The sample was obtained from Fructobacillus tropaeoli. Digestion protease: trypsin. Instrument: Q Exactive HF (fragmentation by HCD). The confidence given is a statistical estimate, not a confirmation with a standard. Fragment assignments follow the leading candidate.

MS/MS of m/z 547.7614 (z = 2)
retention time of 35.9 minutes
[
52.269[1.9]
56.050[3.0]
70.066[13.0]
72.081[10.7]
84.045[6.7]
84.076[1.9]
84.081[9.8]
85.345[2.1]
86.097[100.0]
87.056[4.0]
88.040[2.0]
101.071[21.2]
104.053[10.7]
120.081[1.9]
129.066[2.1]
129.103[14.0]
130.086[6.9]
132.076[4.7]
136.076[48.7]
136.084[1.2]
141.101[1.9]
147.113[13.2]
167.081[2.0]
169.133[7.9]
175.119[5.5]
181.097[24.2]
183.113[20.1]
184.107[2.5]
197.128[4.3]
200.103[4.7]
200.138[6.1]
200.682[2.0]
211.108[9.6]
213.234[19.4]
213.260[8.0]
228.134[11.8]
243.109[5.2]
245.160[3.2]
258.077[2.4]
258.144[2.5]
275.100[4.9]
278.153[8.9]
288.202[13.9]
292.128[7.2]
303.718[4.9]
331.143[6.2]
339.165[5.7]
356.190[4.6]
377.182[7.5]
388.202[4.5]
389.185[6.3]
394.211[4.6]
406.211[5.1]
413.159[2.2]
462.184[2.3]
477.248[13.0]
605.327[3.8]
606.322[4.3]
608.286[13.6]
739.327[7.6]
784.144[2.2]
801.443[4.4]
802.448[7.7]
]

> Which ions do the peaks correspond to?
{"immonium Q-NH3": 84.045, "immonium K-NH3": 84.081, "immonium L/I": 86.097, "immonium N": 87.056, "immonium Q": 101.071, "immonium M": 104.053, "y1-H2O": 129.103, "y1-NH3": 130.086, "y1": 147.113, "a2": 200.138, "b2-NH3": 211.108, "b2": 228.134, "y2": 278.153, "MAQ internal": 331.143, "b3-NH3": 339.165, "b3": 356.190, "y3-H2O": 388.202, "y3-NH3": 389.185, "y3": 406.211, "QMMA internal": 462.184, "y4": 477.248, "y5": 608.286, "y6": 739.327}

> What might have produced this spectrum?
LNQMMAQMK - 99%